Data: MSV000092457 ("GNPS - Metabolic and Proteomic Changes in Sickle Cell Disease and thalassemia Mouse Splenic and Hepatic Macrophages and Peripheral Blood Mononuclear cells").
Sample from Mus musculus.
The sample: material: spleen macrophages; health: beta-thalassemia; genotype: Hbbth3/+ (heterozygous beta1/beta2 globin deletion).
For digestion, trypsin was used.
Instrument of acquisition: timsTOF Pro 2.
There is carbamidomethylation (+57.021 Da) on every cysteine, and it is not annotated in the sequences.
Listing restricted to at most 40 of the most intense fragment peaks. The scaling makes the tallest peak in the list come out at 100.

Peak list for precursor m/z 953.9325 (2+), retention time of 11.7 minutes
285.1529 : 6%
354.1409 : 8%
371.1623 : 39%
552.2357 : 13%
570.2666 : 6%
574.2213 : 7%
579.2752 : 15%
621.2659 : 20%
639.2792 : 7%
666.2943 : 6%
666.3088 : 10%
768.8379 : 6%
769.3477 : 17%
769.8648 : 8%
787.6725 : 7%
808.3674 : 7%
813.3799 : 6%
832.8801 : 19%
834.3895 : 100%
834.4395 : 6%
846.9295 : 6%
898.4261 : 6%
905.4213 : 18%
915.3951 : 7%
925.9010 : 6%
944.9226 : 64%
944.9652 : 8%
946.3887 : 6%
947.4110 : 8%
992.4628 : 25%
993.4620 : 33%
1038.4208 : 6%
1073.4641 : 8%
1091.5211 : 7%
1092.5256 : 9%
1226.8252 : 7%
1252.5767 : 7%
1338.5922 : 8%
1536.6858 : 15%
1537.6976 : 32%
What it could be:
1) QNQPTSCVSAPASSETSR, 99%
Mods: only the fixed ones
Chemical formula: C74H123N25O32S
Theoretical neutral mass: 1905.8487 Da
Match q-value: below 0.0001
Order not shown by the fragments: Q1-N2, P4-T5, S6-C7, P11-A12, S14-R18
Explained peaks:
354.1409 → b3-NH3
371.1623 → b3
552.2357 → b5-NH3
579.2752 → y5
639.2792 → b6-NH3
666.3088 → y6
768.8379 → y15^2
832.8801 → y16^2
834.3895 → y8
905.4213 → y9
915.3951 → b8
944.9226 → p-H2O^2
992.4628 → y10
1073.4641 → b10
1091.5211 → y11
1092.5256 → y11 M+1
1338.5922 → y13
1536.6858 → y15